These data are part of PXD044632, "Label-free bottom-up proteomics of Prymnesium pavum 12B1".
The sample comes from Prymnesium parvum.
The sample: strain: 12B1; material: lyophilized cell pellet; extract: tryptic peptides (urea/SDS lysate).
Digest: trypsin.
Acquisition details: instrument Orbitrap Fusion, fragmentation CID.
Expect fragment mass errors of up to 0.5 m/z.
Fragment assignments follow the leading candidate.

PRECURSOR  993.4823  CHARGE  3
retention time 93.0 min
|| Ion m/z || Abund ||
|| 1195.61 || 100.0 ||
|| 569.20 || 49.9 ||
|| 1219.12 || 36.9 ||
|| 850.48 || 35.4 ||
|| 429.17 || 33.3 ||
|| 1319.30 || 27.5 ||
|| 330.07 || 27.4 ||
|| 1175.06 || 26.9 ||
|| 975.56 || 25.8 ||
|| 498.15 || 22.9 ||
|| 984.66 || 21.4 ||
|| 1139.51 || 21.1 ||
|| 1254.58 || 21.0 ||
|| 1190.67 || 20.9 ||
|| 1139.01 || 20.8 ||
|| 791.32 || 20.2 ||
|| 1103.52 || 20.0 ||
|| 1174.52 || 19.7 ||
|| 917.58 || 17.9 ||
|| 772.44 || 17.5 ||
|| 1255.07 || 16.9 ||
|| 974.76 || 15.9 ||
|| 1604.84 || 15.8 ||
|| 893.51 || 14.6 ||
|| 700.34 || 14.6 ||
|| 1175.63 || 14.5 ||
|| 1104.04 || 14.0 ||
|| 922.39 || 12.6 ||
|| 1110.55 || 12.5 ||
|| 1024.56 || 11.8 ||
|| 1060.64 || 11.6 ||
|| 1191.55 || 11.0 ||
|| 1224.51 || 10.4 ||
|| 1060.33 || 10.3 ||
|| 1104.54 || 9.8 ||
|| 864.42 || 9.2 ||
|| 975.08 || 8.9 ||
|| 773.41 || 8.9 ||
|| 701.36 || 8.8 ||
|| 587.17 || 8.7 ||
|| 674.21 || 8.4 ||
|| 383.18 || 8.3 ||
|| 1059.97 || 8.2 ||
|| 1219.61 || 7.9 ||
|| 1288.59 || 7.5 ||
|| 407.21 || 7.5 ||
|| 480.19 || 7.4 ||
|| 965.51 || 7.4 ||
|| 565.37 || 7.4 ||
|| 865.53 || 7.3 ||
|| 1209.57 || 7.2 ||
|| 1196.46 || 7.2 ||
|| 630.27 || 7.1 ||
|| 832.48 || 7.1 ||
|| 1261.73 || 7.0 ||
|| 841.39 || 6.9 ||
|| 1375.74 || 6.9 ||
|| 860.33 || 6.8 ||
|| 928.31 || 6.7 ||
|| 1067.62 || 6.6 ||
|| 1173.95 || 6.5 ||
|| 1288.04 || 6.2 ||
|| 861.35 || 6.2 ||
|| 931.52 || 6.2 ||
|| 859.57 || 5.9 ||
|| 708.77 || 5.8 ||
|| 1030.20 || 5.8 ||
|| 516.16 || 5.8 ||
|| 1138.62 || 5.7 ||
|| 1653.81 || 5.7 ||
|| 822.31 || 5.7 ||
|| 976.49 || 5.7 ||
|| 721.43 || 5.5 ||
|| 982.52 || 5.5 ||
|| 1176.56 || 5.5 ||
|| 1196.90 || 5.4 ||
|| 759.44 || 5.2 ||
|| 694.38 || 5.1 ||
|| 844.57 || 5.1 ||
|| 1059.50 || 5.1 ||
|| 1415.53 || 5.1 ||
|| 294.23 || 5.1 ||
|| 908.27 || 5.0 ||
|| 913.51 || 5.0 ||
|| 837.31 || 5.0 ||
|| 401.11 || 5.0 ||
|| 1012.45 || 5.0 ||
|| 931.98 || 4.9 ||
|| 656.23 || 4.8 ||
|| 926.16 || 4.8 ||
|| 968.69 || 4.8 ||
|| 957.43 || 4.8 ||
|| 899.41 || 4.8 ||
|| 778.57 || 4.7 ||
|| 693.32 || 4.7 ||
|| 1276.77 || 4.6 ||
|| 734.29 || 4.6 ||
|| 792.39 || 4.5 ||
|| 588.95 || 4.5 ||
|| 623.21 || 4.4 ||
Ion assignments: {"693.32": "y5", "822.31": "y6 +E", "1261.73": "y11", "772.44": "y14++ +KPG", "975.08": "y17++ +YLE", "1024.56": "y18++ +V", "1060.33": "y19++ +A", "1110.55": "y20++ +T", "1219.12": "y22++ +GC(cam)", "1254.58": "y23++ +A", "1319.30": "y24++ +E", "1375.74": "y25++ +I", "917.58": "y25+++", "759.44": "b7", "860.33": "b8 +T", "931.52": "b9 +A", "859.57": "b16++", "1012.45": "b10-H2O", "1288.59": "b12-H2O", "850.48": "b16-H2O++", "893.51": "y7 or y16++", "1190.67": "y10 or y21++"}
Possible sequences:
#1 EVIEAGC(cam)TAVYLEKPGAPTVAELEEM(ox)R - 99%
PTMs: carbamidomethylation on C7 and oxidation on M26
Precursor mass error: -5.4 ppm
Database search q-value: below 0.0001
Protein: Gfo/Idh/MocA-like oxidoreductase N-terminal domain-containing protein (AB1Y20_000186, A0AB34K8N8)
Protein positions: 139-165
Taxon: Prymnesium parvum
Measured neutral mass: 2977.425 Da
Order not shown by the fragments: E1-V2, G6-C7, Y11-E13, K14-G16, A17-A21, L23-R27